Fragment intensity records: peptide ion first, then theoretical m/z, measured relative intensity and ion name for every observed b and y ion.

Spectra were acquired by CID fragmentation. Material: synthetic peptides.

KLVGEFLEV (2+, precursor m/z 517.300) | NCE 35
242.186[0.03] "b2"
247.129[0.14] "y2"
341.255[0.17] "b3"
360.213[0.06] "y3"
394.239[0.05] "b7²⁺"
398.276[0.03] "b4"
458.761[1.00] "b8²⁺"
507.281[0.34] "y4"
527.319[0.40] "b5"
636.324[0.01] "y5"
674.387[0.13] "b6"
693.345[0.13] "y6"
787.471[0.55] "b7"
792.414[0.08] "y7"
916.514[1.00] "b8"

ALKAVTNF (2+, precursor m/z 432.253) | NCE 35
166.086[0.49] "y1"
185.128[0.27] "b2"
242.168[0.02] "b5²⁺"
280.129[0.26] "y2"
292.692[0.01] "b6²⁺"
313.223[0.13] "b3"
340.192[0.08] "y6²⁺"
349.713[0.17] "b7²⁺"
381.177[0.77] "y3"
384.261[0.08] "b4"
396.734[0.12] "y7²⁺"
480.245[0.05] "y4"
483.329[1.00] "b5"
551.282[0.28] "y5"
584.377[0.33] "b6"
679.377[0.91] "y6"
698.420[0.65] "b7"
792.461[0.02] "y7"

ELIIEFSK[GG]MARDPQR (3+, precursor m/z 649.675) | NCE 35
243.134[0.08] "b2"
336.183[0.01] "y5²⁺"
356.218[0.07] "b3"
371.701[0.03] "y6²⁺"
400.230[0.24] "y3"
437.222[0.06] "y7²⁺"
469.302[0.01] "b4"
515.257[0.04] "y4"
558.291[0.07] "y8²⁺"
598.345[0.03] "b5"
601.807[0.17] "y9²⁺"
603.315[0.04] "b9²⁺"
638.834[0.04] "b10²⁺"
671.358[0.02] "y5"
675.341[0.36] "y10²⁺"
716.884[0.02] "b11²⁺"
739.862[1.00] "y11²⁺"
742.395[0.02] "y6"
774.398[0.09] "b12²⁺"
796.404[0.44] "y12²⁺"
822.924[0.01] "b13²⁺"
832.445[0.01] "b7"
852.946[0.21] "y13²⁺"
873.436[0.01] "y7"
886.954[0.06] "b14²⁺"
909.488[0.01] "y14²⁺"

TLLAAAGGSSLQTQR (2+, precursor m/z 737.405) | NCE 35
303.178[0.07] "y2"
328.223[0.05] "b3"
399.260[0.07] "b4"
404.225[0.44] "y3"
410.220[0.05] "y7²⁺"
470.297[0.13] "b5"
532.284[0.46] "y4"
538.278[0.02] "y11²⁺"
541.334[0.32] "b6"
573.797[0.06] "y12²⁺"
598.356[0.15] "b7"
630.339[0.16] "y13²⁺"
645.368[0.28] "y5"
655.377[0.11] "b8"
732.400[0.17] "y6"
742.409[0.02] "b9"
819.432[0.23] "y7"
829.441[0.09] "b10"
876.453[0.44] "y8"
933.475[1.00] "y9"
942.525[0.18] "b11"
1004.512[0.46] "y10"
1070.584[0.33] "b12"
1075.549[0.22] "y11"
1146.586[0.11] "y12"
1171.632[0.10] "b13"
1259.670[0.04] "y13"
1299.690[0.12] "b14"

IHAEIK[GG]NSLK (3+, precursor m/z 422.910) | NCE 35
147.113[0.04] "y1"
251.150[0.12] "b2"
260.197[0.02] "y2"
322.187[0.02] "b3"
347.229[0.08] "y3"
352.208[0.08] "y5²⁺"
403.730[1.00] "b6²⁺"
408.751[0.12] "y6²⁺"
451.230[0.12] "b4"
461.272[0.26] "y4"
504.267[0.02] "b8²⁺"
508.790[0.21] "y8²⁺"
560.809[0.07] "b9²⁺"
564.314[0.12] "b5"
577.320[0.25] "y9²⁺"
703.410[0.03] "y5"

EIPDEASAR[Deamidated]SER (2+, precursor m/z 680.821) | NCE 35
391.194[0.05] "y3"
548.279[0.03] "y4"
559.757[1.00] "y10²⁺"
619.316[0.03] "y5"
655.293[0.02] "b6"
706.348[0.07] "y6"
777.385[0.06] "y7"
813.362[0.01] "b8"
906.428[0.01] "y8"
970.448[0.01] "b9"
1118.507[0.07] "y10"

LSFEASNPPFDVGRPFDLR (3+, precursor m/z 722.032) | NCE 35
288.203[0.12] "y2"
348.192[0.03] "b3"
430.741[0.01] "y7²⁺"
477.234[0.03] "b4"
480.275[0.02] "y8²⁺"
548.271[0.03] "b5"
635.304[0.02] "b6"
647.351[0.02] "y5"
659.849[0.06] "y11²⁺"
708.375[1.00] "y12²⁺"
749.346[0.09] "b7"
765.397[0.19] "y13²⁺"
808.913[0.33] "y14²⁺"
844.431[0.29] "y15²⁺"
846.399[0.01] "b8"
908.952[0.13] "y16²⁺"
938.947[0.10] "b17²⁺"
959.542[0.01] "y8"
982.487[0.11] "y17²⁺"
1026.003[0.04] "y18²⁺"

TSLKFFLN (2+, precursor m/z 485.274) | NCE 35
189.087[0.30] "b2"
246.145[0.11] "y2"
302.171[0.05] "b3"
391.234[0.14] "y6²⁺"
393.213[0.14] "y3"
419.247[0.08] "b7²⁺"
430.266[0.07] "b4"
434.750[0.05] "y7²⁺"
540.282[0.08] "y4"
577.334[0.05] "b5"
668.377[0.42] "y5"
724.403[0.19] "b6"
781.461[0.86] "y6"
837.487[1.00] "b7"
868.493[0.04] "y7"

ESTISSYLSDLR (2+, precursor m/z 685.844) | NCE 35
288.203[0.15] "y2"
318.130[0.03] "b3"
403.230[0.18] "y3"
431.214[0.08] "b4"
490.262[0.42] "y4"
518.246[0.03] "b5"
527.282[0.02] "y9²⁺"
577.806[0.04] "y10²⁺"
603.346[0.31] "y5"
605.278[0.03] "b6"
766.409[0.25] "y6"
768.341[0.04] "b7"
853.441[0.37] "y7"
881.425[0.06] "b8"
940.473[1.00] "y8"
968.457[0.04] "b9"
1053.557[0.09] "y9"
1083.484[0.07] "b10"
1154.605[0.04] "y10"
1196.568[0.02] "b11"